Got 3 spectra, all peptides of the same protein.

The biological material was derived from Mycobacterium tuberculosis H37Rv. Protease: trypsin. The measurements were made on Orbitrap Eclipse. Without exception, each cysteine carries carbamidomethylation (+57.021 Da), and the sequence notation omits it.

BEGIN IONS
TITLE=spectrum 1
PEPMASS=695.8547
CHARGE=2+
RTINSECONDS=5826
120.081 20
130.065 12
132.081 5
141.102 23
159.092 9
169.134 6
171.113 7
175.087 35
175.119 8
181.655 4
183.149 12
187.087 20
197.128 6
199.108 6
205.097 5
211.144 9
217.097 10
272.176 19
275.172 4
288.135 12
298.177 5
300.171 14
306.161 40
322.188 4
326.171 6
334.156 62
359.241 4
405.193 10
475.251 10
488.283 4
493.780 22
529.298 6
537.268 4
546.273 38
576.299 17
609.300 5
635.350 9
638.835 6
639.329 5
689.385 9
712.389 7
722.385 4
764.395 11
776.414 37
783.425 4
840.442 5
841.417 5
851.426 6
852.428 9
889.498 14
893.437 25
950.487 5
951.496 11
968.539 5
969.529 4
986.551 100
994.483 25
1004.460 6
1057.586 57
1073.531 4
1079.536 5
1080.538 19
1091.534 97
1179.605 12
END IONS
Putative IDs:
1. LWPTEEFELAR (99%)
Identified fragments: 1091.534 [y9]; 546.273 [y9^2+]; 893.437 [y7]; 994.483 [y8]; 120.081 [imm. F]; 272.176 [a2]; 300.171 [b2]; 764.395 [y6]; 635.350 [y5]; 159.092 [imm. W]; 175.119 [y1]; 609.300 [b5-18]; 359.241 [y3]; 488.283 [y4]; 537.268 [y9-18^2+]; 1073.531 [y9-18]
Likely interfering peptide: FWAPLSLTAEQK, charge 2, m/z 695.87; its peaks: 275.172 [y2]; 334.156 [b2]; 405.193 [b3]; 475.251 [y4]; 576.299 [y5]; 689.385 [y6]; 776.414 [y7]; 889.498 [y8]; 986.551 [y9]; 1057.586 [y10]

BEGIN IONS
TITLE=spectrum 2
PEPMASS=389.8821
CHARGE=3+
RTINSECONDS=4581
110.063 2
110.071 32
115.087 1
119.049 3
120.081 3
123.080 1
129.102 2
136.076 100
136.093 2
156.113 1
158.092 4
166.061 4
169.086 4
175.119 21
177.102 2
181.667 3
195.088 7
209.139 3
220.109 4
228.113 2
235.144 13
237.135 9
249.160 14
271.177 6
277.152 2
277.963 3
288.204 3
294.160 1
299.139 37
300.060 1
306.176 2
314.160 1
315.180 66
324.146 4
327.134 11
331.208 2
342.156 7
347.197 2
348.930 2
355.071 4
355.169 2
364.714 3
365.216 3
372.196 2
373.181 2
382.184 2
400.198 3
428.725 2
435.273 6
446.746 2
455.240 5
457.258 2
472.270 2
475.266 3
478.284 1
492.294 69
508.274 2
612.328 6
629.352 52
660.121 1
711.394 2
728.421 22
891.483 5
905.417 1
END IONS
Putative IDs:
1. LYYVHGFLR (99%)
Identified fragments: 136.076 [imm. Y]; 492.294 [y4]; 315.180 [y5^2+]; 629.352 [y5]; 299.139 [int(YY-28)]; 110.071 [imm. H]; 728.421 [y6]; 175.119 [y1]; 249.160 [a2]; 327.134 [int(YY)]; 237.135 [int(VH)]; 342.156 [int(HGF)]; 195.088 [int(HG)]; 435.273 [y3]; 612.328 [y5-17]; 271.177 [y2-17]; 455.240 [int(HGFL)]; 891.483 [y7]; 158.092 [y1-17]; 209.139 [int(VH-28)]; 400.198 [int(YVH)]; 475.266 [y4-17]; 364.714 [y6^2+]; 288.204 [y2]; 120.081 [imm. F]; 277.152 [b2]; 711.394 [y6-17]; 136.093 [y2-17^2+]

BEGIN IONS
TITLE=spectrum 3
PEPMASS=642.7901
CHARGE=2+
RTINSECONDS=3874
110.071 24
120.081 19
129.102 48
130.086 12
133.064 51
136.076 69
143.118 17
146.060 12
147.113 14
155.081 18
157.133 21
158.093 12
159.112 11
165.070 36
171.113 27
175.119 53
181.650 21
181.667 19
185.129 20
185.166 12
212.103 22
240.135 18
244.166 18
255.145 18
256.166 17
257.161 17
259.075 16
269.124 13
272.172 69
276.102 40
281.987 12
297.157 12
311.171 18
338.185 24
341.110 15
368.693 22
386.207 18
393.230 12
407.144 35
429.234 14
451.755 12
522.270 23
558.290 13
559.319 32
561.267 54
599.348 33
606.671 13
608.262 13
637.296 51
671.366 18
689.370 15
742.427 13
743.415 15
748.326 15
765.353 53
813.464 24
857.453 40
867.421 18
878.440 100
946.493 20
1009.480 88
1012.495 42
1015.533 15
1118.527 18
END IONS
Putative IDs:
1. M[Oxidation]QMLQDEFAR (99%)
Identified fragments: 878.440 [y7]; 1009.480 [y8]; 765.353 [y6]; 175.119 [y1]; 637.296 [y5]; 276.102 [b2]; 407.144 [b3]; 522.270 [y4]; 212.103 [b2-64]; 120.081 [imm. F]; 259.075 [b2-17]; 748.326 [y6-17]; 393.230 [y3]; 158.093 [y1-17]

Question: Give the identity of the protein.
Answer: Mycothiol S-conjugate amidase (mca, P9WJN1).

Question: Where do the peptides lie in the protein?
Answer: LYYVHGFLR (174-182), MQMLQDEFAR (185-194), LWPTEEFELAR (260-270).

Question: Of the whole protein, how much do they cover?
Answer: 10%, that is 30 of 288 residues.